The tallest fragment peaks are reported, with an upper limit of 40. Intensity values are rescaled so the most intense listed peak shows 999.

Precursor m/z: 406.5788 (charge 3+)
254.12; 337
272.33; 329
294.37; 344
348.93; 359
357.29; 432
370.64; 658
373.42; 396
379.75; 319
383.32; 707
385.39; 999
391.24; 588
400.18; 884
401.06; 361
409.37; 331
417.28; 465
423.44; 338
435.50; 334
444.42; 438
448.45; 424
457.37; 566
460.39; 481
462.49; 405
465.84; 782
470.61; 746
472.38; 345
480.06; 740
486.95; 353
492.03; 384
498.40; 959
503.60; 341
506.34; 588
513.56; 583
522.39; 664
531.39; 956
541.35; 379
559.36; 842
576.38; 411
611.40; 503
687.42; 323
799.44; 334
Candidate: RIDSSKASLLK (99%)
PTMs: none
Molecular formula: C52H96N16O17
Monoisotopic mass: 1216.7139 Da
Error: +0.5 ppm
Bond coverage: 7 of 10
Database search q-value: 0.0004
Protein match: Acyl-coenzyme A thioesterase 9, mitochondrial isoform X4 (ACOT9, A0ABM5FYC9)
Neutral mass: 1216.715 Da
Stretches of unproven order: R1-D3, L10-K11
Peak labels: 357.29: a3; 373.42: y3; 379.75: b7^2; 385.39: b3; 417.28: y8^2; 423.44: b8^2; 460.39: y4; 472.38: b4; 480.06: b9^2; 531.39: y5 or y10^2; 559.36: b5; 687.42: b6

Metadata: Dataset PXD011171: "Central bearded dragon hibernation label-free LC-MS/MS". The biological source of the sample is Pogona vitticeps. Proteins were digested with trypsin. Instrument used: Orbitrap Fusion Lumos. Low-resolution MS/MS; allow 0.5 m/z on fragment masses.